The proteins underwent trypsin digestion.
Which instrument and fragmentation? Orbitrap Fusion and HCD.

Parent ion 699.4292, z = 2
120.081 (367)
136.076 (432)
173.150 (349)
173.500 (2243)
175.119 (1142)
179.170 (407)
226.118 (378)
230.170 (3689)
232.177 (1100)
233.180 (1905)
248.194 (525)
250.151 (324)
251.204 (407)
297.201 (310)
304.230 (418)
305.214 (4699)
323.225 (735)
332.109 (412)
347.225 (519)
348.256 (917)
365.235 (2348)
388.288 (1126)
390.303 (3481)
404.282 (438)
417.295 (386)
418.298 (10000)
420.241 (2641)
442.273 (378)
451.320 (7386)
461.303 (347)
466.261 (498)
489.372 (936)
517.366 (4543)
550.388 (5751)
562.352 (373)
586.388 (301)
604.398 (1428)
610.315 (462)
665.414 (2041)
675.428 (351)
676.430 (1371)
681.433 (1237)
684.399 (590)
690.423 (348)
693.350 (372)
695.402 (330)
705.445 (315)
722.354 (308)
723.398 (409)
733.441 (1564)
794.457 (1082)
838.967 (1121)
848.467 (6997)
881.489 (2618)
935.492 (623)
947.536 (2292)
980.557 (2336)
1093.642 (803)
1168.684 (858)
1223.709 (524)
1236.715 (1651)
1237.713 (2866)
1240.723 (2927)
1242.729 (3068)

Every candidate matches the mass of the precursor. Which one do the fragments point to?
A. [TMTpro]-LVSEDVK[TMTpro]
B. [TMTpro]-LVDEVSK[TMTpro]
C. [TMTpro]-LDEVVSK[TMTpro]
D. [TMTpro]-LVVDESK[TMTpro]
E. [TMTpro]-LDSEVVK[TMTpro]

The answer is A. In terms of matched b and y ions, the counts are 12 for A, 6 for B, 4 for C, 6 for D and 6 for E.

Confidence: near certain
Labelled peaks: [(305.214, "cleaved tag"), (332.109, "internal SED"), (390.303, "a1"), (418.298, "b1"), (451.320, "y1"), (489.372, "a2"), (517.366, "b2"), (550.388, "y2"), (586.388, "b3-H2O"), (604.398, "b3"), (665.414, "y3"), (690.423, "parent-H2O^2+"), (705.445, "a4"), (733.441, "b4"), (794.457, "y4"), (848.467, "b5"), (881.489, "y5"), (947.536, "b6"), (980.557, "y6")]